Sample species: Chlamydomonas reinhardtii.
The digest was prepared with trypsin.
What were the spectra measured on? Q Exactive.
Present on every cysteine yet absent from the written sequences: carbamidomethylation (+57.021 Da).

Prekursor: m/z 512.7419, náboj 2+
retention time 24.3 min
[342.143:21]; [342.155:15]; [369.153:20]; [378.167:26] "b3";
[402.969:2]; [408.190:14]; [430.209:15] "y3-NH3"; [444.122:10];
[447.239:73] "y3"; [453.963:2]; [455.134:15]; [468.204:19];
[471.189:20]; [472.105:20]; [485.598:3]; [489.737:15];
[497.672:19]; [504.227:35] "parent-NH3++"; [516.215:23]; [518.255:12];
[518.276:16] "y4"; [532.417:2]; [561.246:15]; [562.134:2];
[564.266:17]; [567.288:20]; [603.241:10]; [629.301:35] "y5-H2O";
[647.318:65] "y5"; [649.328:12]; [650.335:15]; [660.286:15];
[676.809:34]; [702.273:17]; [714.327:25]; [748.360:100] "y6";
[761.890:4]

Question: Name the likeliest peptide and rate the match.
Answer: EFTEAWNK (prob. 0.98)

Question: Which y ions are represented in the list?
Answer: y3, y4, y5 and y6.

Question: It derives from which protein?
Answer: ATP synthase F1 complex delta/epsilon subunit N-terminal domain-containing protein (CHLRE_11g467707v5, A8J9X1), residues 35 to 42.